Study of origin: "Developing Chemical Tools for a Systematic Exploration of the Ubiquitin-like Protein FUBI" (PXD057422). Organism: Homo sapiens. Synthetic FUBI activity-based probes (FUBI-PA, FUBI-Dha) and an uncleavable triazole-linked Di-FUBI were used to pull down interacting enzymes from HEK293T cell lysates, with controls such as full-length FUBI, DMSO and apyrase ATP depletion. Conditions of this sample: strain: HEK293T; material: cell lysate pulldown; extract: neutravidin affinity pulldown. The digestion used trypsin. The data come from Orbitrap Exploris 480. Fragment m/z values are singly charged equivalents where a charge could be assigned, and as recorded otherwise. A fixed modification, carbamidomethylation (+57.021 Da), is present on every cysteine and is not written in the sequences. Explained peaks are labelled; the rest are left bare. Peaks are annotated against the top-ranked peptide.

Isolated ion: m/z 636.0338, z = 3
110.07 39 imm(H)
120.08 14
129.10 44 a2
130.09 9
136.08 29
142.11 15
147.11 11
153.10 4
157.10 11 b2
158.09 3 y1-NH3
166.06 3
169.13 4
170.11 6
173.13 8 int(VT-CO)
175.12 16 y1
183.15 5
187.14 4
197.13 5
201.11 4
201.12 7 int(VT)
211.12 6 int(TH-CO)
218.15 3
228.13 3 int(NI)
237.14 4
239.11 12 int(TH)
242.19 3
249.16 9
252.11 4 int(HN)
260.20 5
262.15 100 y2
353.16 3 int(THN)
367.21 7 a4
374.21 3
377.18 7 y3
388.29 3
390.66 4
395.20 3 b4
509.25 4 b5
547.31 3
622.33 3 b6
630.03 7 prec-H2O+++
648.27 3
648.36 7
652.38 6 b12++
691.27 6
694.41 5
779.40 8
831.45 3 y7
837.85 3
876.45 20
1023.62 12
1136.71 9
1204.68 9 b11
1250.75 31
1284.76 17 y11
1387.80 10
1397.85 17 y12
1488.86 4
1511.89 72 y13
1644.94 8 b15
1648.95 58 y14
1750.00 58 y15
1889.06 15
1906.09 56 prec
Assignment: GVTHNIALLREVIIN[Deamidated]SR (0.99)
Mods: deamidation on N15 | Formula: C83H144N26O25 | Monoisotopic mass: 1905.0796 Da | Mass error: -0.0 ppm | Share of listed intensity explained: 68% | Cleavages seen: 11 of 16 | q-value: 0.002 | Taxon: Homo sapiens | Neutral mass: 1905.080 Da | Order taken from the database: G1-V2, A7-R10